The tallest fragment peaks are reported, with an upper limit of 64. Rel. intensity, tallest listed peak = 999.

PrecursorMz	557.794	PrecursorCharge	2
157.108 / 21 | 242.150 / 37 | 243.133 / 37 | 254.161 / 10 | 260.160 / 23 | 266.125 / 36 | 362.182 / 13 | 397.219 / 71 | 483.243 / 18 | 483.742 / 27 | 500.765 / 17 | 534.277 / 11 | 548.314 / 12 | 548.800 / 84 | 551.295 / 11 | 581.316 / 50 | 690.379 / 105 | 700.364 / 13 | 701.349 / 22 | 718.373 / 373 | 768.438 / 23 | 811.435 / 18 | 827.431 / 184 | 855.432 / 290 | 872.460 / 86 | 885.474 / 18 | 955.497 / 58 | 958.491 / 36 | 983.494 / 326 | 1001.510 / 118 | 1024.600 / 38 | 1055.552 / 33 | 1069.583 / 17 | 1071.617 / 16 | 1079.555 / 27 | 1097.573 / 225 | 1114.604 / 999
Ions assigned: 260.160 y2; 397.219 y3; 534.277 y4; 958.491 y9; 254.161 b2; 581.316 b6; 718.373 b7; 855.432 b8; 983.494 b9; 242.150 y2-18; 243.133 y2-17; 700.364 b7-18; 701.349 b7-17; 483.243 b9-18^2; 690.379 a7; 955.497 a9
Best hit: RPAGAQHHQL
Reliability: 90%
Mods: none; Calculated monoisotopic mass: 1113.5792 Da; Protein: Sterile alpha motif domain-containing protein 1 (SAMD1, Q6SPF0); Measured neutral mass: 1113.573 Da

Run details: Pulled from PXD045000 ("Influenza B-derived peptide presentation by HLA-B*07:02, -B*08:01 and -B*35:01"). Biological source: Homo sapiens. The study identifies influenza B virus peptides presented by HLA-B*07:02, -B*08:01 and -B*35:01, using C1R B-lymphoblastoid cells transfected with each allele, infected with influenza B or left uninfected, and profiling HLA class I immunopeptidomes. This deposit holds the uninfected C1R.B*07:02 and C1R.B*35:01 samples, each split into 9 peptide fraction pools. Conditions of this sample: strain: C1R.B*07:02; material: B-lymphoblastoid cells; genotype: transfected with HLA-B*07:02; treatment: uninfected; extract: HLA class I peptides immunopurified with W6/32 antibody; fraction: pool 5. Undigested sample; no protease applied. Mass spectrometer used: Q Exactive.